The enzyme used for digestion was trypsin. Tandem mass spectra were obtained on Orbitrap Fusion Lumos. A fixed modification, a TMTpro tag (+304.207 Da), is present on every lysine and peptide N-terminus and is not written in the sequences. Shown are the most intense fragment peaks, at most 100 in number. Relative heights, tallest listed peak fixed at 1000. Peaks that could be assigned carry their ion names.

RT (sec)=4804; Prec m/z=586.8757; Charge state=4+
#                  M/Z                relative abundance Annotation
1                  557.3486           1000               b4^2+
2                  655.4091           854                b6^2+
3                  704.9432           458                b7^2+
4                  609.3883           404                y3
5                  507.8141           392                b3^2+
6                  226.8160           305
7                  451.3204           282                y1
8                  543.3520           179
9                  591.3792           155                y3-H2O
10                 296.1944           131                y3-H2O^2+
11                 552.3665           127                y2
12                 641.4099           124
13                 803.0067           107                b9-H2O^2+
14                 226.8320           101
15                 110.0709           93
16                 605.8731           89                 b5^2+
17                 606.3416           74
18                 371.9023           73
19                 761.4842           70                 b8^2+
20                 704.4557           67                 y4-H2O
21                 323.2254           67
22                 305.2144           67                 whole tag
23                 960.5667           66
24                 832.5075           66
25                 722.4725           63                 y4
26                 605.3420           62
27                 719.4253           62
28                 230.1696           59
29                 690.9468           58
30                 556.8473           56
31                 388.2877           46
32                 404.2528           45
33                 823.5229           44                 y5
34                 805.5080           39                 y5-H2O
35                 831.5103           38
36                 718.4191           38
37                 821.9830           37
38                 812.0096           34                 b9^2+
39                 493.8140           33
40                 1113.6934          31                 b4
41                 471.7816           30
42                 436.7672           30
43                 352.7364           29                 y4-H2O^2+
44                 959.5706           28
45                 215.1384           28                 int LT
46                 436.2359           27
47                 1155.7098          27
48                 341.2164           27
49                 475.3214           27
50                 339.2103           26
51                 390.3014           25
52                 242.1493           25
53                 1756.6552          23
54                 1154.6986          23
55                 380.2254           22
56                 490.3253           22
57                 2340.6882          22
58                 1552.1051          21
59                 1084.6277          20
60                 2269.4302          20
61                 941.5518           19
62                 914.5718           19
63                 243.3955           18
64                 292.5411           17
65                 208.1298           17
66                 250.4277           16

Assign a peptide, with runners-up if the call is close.
- KYNVPVVLTLGTK	almost certain, 99%

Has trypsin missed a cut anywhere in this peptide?
The number of missed sites is 1: after K1.

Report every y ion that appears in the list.
y1, y2, y3, y4 and y5.

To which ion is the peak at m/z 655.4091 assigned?
m/z 655.4091, ion b6^2+, the first 6 residues (KYNVPV), charge 2+.

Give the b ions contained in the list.
b3, b4, b5, b6, b7, b8 and b9.